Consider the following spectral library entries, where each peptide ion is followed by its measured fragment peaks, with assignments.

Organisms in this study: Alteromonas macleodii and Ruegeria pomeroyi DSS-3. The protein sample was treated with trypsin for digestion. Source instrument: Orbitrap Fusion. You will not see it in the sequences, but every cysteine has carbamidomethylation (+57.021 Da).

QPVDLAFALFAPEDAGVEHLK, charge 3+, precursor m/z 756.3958
-----
Mz = 157.133, height = 8.73, ann = int LA-CO
Mz = 159.091, height = 9.34
Mz = 169.097, height = 9.28, ann = int AP
Mz = 169.134, height = 16.47, ann = int PV-CO
Mz = 175.118, height = 8.67
Mz = 183.149, height = 8.61
Mz = 185.128, height = 7.27, ann = int LA
Mz = 191.117, height = 8.33, ann = int AF-CO
Mz = 197.128, height = 10.89, ann = int PV
Mz = 199.108, height = 16.00, ann = int PE-CO
Mz = 209.092, height = 8.91, ann = b2-NH3
Mz = 211.143, height = 7.04
Mz = 215.102, height = 10.14, ann = int VD
Mz = 219.112, height = 16.24, ann = int AF
Mz = 227.102, height = 20.74, ann = int PE
Mz = 242.150, height = 12.39
Mz = 251.151, height = 9.98, ann = int HL
Mz = 290.149, height = 11.69, ann = int AFA
Mz = 312.155, height = 9.23, ann = int PVD
Mz = 332.197, height = 13.92, ann = int LAF
Mz = 342.129, height = 22.66, ann = int PED
Mz = 377.182, height = 7.02
Mz = 397.255, height = 20.59, ann = y3
Mz = 403.233, height = 9.22, ann = int LAFA
Mz = 413.168, height = 9.44, ann = int APED
Mz = 421.724, height = 7.95
Mz = 423.187, height = 56.01, ann = b4-NH3
Mz = 458.235, height = 7.31
Mz = 496.274, height = 8.43, ann = int PVDLA
Mz = 508.284, height = 10.94, ann = y4-H2O
Mz = 526.299, height = 16.87, ann = y4
Mz = 536.273, height = 23.07, ann = b5-NH3
Mz = 547.777, height = 44.04, ann = y10++
Mz = 583.293, height = 7.53, ann = y11++
Mz = 590.307, height = 10.14
Mz = 606.323, height = 8.69, ann = b6-H2O
Mz = 607.311, height = 28.52, ann = b6-NH3
Mz = 624.332, height = 8.35, ann = b6
Mz = 682.388, height = 19.12, ann = y6
Mz = 698.303, height = 7.31
Mz = 723.344, height = 6.96
Mz = 753.412, height = 30.64
Mz = 754.399, height = 14.25
Mz = 762.358, height = 13.71
Mz = 771.402, height = 10.52, ann = b7
Mz = 824.430, height = 31.20, ann = b8-H2O
Mz = 833.390, height = 22.45
Mz = 835.357, height = 14.83
Mz = 842.440, height = 28.08, ann = b8
Mz = 847.400, height = 8.18
Mz = 868.449, height = 25.85, ann = y8
Mz = 920.458, height = 7.21
Mz = 932.471, height = 8.12
Mz = 937.514, height = 29.25, ann = b9-H2O
Mz = 948.445, height = 18.27
Mz = 955.529, height = 15.59, ann = b9
Mz = 960.492, height = 8.65
Mz = 997.483, height = 17.14, ann = y9
Mz = 1029.512, height = 29.88
Mz = 1084.576, height = 7.73, ann = b10-H2O
Mz = 1094.546, height = 100.00, ann = y10
Mz = 1121.516, height = 8.01
Mz = 1165.581, height = 22.75, ann = y11
Mz = 1312.660, height = 14.27, ann = y12
-----
Probability correct: 99%

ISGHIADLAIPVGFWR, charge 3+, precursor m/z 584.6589
-----
Mz = 155.081, height = 8.44
Mz = 157.097, height = 4.09, ann = int VG
Mz = 157.133, height = 9.14, ann = int IA-CO
Mz = 158.092, height = 6.67, ann = y1-NH3
Mz = 159.078, height = 4.11, ann = int AD-CO
Mz = 159.091, height = 17.82, ann = immonium W
Mz = 165.101, height = 4.56
Mz = 169.096, height = 3.95
Mz = 169.133, height = 46.75, ann = int PV-CO
Mz = 171.113, height = 7.21
Mz = 175.119, height = 44.07, ann = y1
Mz = 183.149, height = 7.33, ann = int IP-CO
Mz = 185.127, height = 7.87, ann = int IA
Mz = 187.071, height = 5.35, ann = int AD
Mz = 187.143, height = 10.22
Mz = 197.128, height = 18.14, ann = int PV
Mz = 199.181, height = 9.45
Mz = 201.087, height = 5.75
Mz = 201.123, height = 8.00, ann = b2
Mz = 211.142, height = 5.53, ann = int IP
Mz = 215.138, height = 9.86
Mz = 217.081, height = 6.18
Mz = 226.119, height = 4.41
Mz = 227.103, height = 5.33
Mz = 230.112, height = 6.84
Mz = 243.134, height = 8.15
Mz = 246.156, height = 4.64
Mz = 254.149, height = 5.05, ann = int PVG
Mz = 256.165, height = 7.43
Mz = 360.195, height = 12.37
Mz = 381.208, height = 25.59, ann = y6++
Mz = 395.202, height = 6.50, ann = b4
Mz = 458.602, height = 5.73
Mz = 489.242, height = 25.73
Mz = 560.278, height = 36.25
Mz = 565.290, height = 45.83, ann = y4
Mz = 574.260, height = 6.82
Mz = 581.281, height = 9.14
Mz = 591.284, height = 22.29
Mz = 614.289, height = 6.30
Mz = 619.336, height = 7.41
Mz = 631.309, height = 45.02
Mz = 664.354, height = 26.05, ann = y5
Mz = 694.353, height = 28.39, ann = b7
Mz = 719.361, height = 7.04
Mz = 721.393, height = 7.06
Mz = 733.400, height = 41.26
Mz = 734.889, height = 7.50
Mz = 737.393, height = 8.43
Mz = 739.369, height = 21.11
Mz = 744.403, height = 16.16
Mz = 747.391, height = 7.10
Mz = 761.408, height = 100.00, ann = y6
Mz = 765.383, height = 22.35
Mz = 807.441, height = 26.05, ann = b8
Mz = 878.464, height = 38.35, ann = b9
Mz = 992.512, height = 7.01
-----
Probability correct: 99%

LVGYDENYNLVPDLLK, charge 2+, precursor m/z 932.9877
-----
Mz = 159.076, height = 3.85
Mz = 185.165, height = 36.94, ann = a2
Mz = 193.097, height = 8.37, ann = int GY-CO
Mz = 201.087, height = 7.51
Mz = 204.134, height = 15.42
Mz = 211.107, height = 10.81
Mz = 213.087, height = 12.12, ann = int PD
Mz = 213.159, height = 19.73, ann = b2
Mz = 221.092, height = 4.99, ann = int GY
Mz = 229.118, height = 6.74, ann = int DL
Mz = 230.113, height = 5.08
Mz = 240.098, height = 3.05
Mz = 245.076, height = 5.54, ann = int DE
Mz = 254.150, height = 4.46
Mz = 258.108, height = 3.76
Mz = 260.197, height = 7.79, ann = y2
Mz = 270.181, height = 12.85, ann = b3
Mz = 278.113, height = 4.97, ann = int NY
Mz = 282.145, height = 25.44
Mz = 300.155, height = 32.84
Mz = 317.218, height = 8.80
Mz = 326.171, height = 27.15, ann = int PDL
Mz = 329.145, height = 4.15
Mz = 336.119, height = 6.30, ann = int GYD
Mz = 359.156, height = 7.87
Mz = 371.192, height = 32.42
Mz = 373.280, height = 10.93, ann = y3
Mz = 388.256, height = 6.57
Mz = 391.197, height = 3.10, ann = int YNL
Mz = 405.250, height = 5.29
Mz = 411.261, height = 6.92
Mz = 435.187, height = 2.82, ann = int VGYD
Mz = 439.256, height = 10.82, ann = int PDLL
Mz = 475.287, height = 10.69
Mz = 487.213, height = 5.71
Mz = 488.307, height = 3.44, ann = y4
Mz = 500.236, height = 13.67
Mz = 505.240, height = 3.00, ann = int NYNL
Mz = 562.175, height = 3.16
Mz = 567.350, height = 3.87, ann = y5-H2O
Mz = 585.360, height = 100.00, ann = y5
Mz = 628.292, height = 5.95
Mz = 661.365, height = 5.57
Mz = 684.429, height = 16.60, ann = y6
Mz = 748.398, height = 3.66
Mz = 759.333, height = 7.96
Mz = 797.510, height = 6.32, ann = y7
Mz = 830.367, height = 2.94
Mz = 849.448, height = 4.56
Mz = 911.557, height = 11.81, ann = y8
Mz = 963.490, height = 6.95
Mz = 1034.537, height = 9.62
Mz = 1051.437, height = 4.15, ann = b9-NH3
Mz = 1068.463, height = 3.35, ann = b9
Mz = 1074.618, height = 7.62, ann = y9
Mz = 1087.550, height = 4.40
Mz = 1105.562, height = 12.65
Mz = 1188.661, height = 5.47, ann = y10
Mz = 1236.600, height = 8.51
Mz = 1317.706, height = 4.15, ann = y11
Mz = 1347.642, height = 3.00
Mz = 1364.661, height = 2.96
Mz = 1432.728, height = 8.45, ann = y12
Mz = 1652.815, height = 7.41, ann = y14
-----
Probability correct: 99%

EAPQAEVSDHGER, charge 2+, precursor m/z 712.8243
-----
Mz = 175.119, height = 12.23, ann = y1
Mz = 226.119, height = 61.96, ann = int PQ
Mz = 263.141, height = 8.61
Mz = 297.154, height = 16.99, ann = int APQ
Mz = 368.069, height = 10.72
Mz = 408.194, height = 11.57
Mz = 498.243, height = 50.20, ann = y4
Mz = 612.785, height = 100.00, ann = y11++
Mz = 700.302, height = 34.42, ann = y6
Mz = 799.365, height = 34.86, ann = y7
Mz = 928.415, height = 32.35, ann = y8
Mz = 999.452, height = 64.89, ann = y9
Mz = 1127.475, height = 14.95
-----
Probability correct: 99%